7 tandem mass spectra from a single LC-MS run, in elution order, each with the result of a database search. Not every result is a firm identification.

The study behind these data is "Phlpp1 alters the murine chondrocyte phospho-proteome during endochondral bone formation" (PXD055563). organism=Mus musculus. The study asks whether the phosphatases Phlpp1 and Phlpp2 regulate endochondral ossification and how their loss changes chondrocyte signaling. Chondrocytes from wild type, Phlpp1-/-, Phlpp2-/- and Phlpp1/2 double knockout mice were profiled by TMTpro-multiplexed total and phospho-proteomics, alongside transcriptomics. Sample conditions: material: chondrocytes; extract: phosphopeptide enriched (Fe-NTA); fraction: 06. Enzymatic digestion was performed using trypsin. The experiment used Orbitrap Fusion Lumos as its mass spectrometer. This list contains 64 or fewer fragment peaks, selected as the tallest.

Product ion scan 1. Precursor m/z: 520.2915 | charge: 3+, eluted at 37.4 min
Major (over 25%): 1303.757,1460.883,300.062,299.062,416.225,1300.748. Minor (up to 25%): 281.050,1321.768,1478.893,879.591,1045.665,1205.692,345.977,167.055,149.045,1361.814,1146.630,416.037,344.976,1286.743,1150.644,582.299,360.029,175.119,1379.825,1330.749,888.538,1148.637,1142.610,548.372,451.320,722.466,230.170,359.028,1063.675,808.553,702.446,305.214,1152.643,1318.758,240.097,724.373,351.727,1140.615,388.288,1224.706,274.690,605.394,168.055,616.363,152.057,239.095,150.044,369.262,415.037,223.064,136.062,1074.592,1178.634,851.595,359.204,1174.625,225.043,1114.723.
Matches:
- [+304.2071]-K[+304.2071]AAPS[+79.9663]PSGR (prob. 90%)
Modified residues: a TMTpro tag on the N-terminus, a TMTpro tag on K1 and phosphorylation on S5
Monoisotopic mass: 1557.8525 Da
Neutral mass: 1557.853 Da
Explained peaks:
175.119: y1
305.214: cleaved tag
369.262: b1 2+
416.225: y4
582.299: y6-H3PO4
724.373: y8-H3PO4
808.553: b2
851.595: a3
879.591: b3
1045.665: b5-H3PO4

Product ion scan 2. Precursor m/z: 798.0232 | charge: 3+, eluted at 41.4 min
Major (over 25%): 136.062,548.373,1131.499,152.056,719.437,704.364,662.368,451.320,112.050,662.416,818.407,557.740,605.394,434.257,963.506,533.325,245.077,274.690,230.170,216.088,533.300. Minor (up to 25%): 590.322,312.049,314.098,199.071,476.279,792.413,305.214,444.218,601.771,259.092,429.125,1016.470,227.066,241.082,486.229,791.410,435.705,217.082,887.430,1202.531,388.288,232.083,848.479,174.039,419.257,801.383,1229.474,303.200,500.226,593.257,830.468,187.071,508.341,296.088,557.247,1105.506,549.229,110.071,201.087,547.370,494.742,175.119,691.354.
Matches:
- [+304.2071]-GGGGGNNS[+79.9663]EDAEDEGGGPK[+304.2071] (prob. 99%)
Modified residues: a TMTpro tag on the N-terminus, phosphorylation on S8 and a TMTpro tag on K19
Monoisotopic mass: 2391.0473 Da
Neutral mass: 2391.048 Da
Explained peaks:
187.071: internal DA
201.087: internal AE
217.082: internal ED-CO
227.066: internal ED-H2O
245.077: internal ED
274.690: y2 2+
303.200: y3 2+
305.214: cleaved tag
419.257: b2
451.320: y1
476.279: b3
533.300: b4
548.373: y2
590.322: b5
605.394: y3
662.416: y4
704.364: b6
719.437: y5
801.383: b7-NH3
818.407: b7
830.468: y6-H2O
848.479: y6
887.430: b8-H3PO4
963.506: y7
1016.470: b9-H3PO4
1131.499: b10-H3PO4
1202.531: b11-H3PO4
1229.474: b10

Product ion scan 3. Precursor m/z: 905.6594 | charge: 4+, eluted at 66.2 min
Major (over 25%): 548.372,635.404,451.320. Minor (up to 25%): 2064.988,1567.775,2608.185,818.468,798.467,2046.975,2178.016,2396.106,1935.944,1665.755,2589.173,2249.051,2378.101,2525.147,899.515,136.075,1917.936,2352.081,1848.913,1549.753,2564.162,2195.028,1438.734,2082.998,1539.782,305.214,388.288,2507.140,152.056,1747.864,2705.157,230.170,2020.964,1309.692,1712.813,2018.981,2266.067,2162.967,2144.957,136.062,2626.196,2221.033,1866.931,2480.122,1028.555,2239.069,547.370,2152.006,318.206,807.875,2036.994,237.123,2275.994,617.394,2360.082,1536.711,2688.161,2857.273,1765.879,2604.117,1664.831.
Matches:
- [+304.2071]-IERDS[+79.9663]REHEEPTTS[+79.9663]EMAEETYSPK[+304.2071] (prob. 75%)
- [+304.2071]-IERDS[+79.9663]REHEEPTT[+79.9663]SEMAEETYSPK[+304.2071] (prob. 15%)
- [+304.2071]-IERDS[+79.9663]REHEEPT[+79.9663]TSEMAEETYSPK[+304.2071] (prob. 5%)
Same sequence; the site is what is uncertain.
Neutral mass: 3618.608 Da
Explained peaks, assuming the first:
136.075: Y immonium
305.214: cleaved tag
318.206: y3 2+
451.320: y1
548.372: y2
617.394: y3-H2O
635.404: y3
798.467: y4
818.468: b4
899.515: y5
1028.555: y6
1309.692: b8-H3PO4
1438.734: b9-H3PO4
1536.711: b9
1567.775: b10-H3PO4
1664.831: b11-H3PO4
1665.755: b10
1765.879: b12-H3PO4
1866.931: b13-H3PO4
2162.967: b15-H3PO4

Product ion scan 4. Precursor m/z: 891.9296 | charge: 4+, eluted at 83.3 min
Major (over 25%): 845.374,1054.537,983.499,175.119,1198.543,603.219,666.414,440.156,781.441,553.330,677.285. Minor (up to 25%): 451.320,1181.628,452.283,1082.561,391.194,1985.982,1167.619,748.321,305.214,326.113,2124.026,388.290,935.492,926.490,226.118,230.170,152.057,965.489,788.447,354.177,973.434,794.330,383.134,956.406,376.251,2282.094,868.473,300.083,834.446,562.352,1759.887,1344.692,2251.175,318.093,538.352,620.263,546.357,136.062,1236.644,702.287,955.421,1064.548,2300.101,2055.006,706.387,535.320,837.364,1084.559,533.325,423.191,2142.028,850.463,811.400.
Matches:
- [+304.2071]-FTIDSDAISASS[+79.9663]PEK[+304.2071]EPQQPAGGGDTDR (prob. 85%)
- [+304.2071]-FTIDSDAISAS[+79.9663]SPEK[+304.2071]EPQQPAGGGDTDR (prob. 10%)
- [+304.2071]-FTIDSDAIS[+79.9663]ASSPEK[+304.2071]EPQQPAGGGDTDR (prob. 5%)
Same sequence; the site is what is uncertain.
Modified residues: a TMTpro tag on the N-terminus, phosphorylation on S12 and a TMTpro tag on K15
Monoisotopic mass: 3563.6914 Da
Neutral mass: 3563.689 Da
Explained peaks, assuming the first:
175.119: y1
226.118: internal PQ
300.083: internal DSD-H2O
305.214: cleaved tag
318.093: internal DSD
354.177: internal PQQ
391.194: y3
423.191: y9 2+
452.283: b1
535.320: b2-H2O
553.330: b2
562.352: internal EK[+304.2071]
620.263: y6
666.414: b3
677.285: y7
748.321: y8
781.441: b4
788.447: internal PEK[+304.2071]E
845.374: y9
850.463: b5-H2O
868.473: b5
955.421: y10-H2O
956.406: y10-NH3
965.489: b6-H2O
973.434: y10
983.499: b6
1054.537: b7
1167.619: b8
1198.543: y12
1236.644: b9-H2O
1759.887: y14
1985.982: y16
2055.006: y17-H3PO4
2142.028: y18-H3PO4
2300.101: y20-H3PO4

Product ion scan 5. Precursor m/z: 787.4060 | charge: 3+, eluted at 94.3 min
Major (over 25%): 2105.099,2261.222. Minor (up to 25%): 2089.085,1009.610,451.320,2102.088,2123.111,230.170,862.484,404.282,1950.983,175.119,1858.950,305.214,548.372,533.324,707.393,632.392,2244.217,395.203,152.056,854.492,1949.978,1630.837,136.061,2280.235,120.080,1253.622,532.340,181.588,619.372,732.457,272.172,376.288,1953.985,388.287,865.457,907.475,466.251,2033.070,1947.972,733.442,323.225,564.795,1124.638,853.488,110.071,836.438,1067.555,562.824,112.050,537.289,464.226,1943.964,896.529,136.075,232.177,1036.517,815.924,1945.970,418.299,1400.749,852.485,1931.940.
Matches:
- [+304.2071]-VEVTEFEDIK[+304.2071]S[+79.9663]GYR (prob. 99%)
Modified residues: a TMTpro tag on the N-terminus, a TMTpro tag on K10 and phosphorylation on S11
Monoisotopic mass: 2359.1958 Da
Neutral mass: 2359.196 Da
Explained peaks:
120.080: F immonium
136.075: Y immonium
175.119: y1
305.214: cleaved tag
376.288: a1
395.203: y3
404.282: b1
464.226: y4-H3PO4
533.324: b2
562.824: y7-H3PO4 2+
632.392: b3
733.442: b4
815.924: y11-H3PO4 2+
862.484: b5
865.457: y12-H3PO4 2+
896.529: y5-H3PO4
1009.610: y6-H3PO4
1124.638: y7-H3PO4
1253.622: b8
1400.749: y9-H3PO4
1630.837: y11-H3PO4
1858.950: y13-H3PO4

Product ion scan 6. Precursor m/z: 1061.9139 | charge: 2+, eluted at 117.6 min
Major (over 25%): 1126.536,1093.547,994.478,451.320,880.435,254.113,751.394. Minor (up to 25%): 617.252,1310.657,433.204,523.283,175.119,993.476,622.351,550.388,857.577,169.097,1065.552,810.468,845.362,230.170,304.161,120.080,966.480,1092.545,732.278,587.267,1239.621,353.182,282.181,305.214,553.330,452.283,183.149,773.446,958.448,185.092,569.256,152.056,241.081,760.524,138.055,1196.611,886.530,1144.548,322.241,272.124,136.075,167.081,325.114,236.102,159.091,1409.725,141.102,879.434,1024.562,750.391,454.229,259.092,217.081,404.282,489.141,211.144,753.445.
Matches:
- [+304.2071]-FTLSGVDGDS[+79.9663]WSS[+79.9663]GED (prob. 40%)
- [+304.2071]-FTLSGVDGDS[+79.9663]WS[+79.9663]SGED (prob. 30%)
- [+304.2071]-FTLSGVDGDSWS[+79.9663]S[+79.9663]GED (prob. 15%)
Same sequence; the site is what is uncertain.
Neutral mass: 2121.813 Da
Explained peaks, assuming the first:
120.080: F immonium
159.091: W immonium
305.214: cleaved tag
452.283: b1
553.330: b2
753.445: b4
810.468: b5
1024.562: b7
1196.611: b9

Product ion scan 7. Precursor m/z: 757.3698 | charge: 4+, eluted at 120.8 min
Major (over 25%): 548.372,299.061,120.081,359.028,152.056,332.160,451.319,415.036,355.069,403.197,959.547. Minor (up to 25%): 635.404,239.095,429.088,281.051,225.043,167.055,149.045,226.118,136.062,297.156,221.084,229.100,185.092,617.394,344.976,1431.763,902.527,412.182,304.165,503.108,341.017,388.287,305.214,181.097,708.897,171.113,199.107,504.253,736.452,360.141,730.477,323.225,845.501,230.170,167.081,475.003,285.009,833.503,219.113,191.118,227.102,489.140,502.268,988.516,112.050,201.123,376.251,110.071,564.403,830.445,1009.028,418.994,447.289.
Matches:
- [+42.0106]-AAFAVDPQAPTLGSEPMMLGS[+79.9663]PTSPK[+304.2071] (prob. 90%)
Modified residues: acetylation on the N-terminus, phosphorylation on S21 and a TMTpro tag on K26
Monoisotopic mass: 3025.4503 Da
Neutral mass: 3025.450 Da
Explained peaks:
120.081: F immonium
167.081: b2-H2O
185.092: b2
297.156: internal PQA
304.165: a3
305.214: cleaved tag
332.160: b3
360.141: internal PMM
403.197: b4
412.182: internal DPQA
451.319: y1
502.268: b5
548.372: y2
617.394: y3-H2O
635.404: y3
736.452: y4
833.503: y5
902.527: y6-H3PO4
959.547: y7-H3PO4
1431.763: y11-H3PO4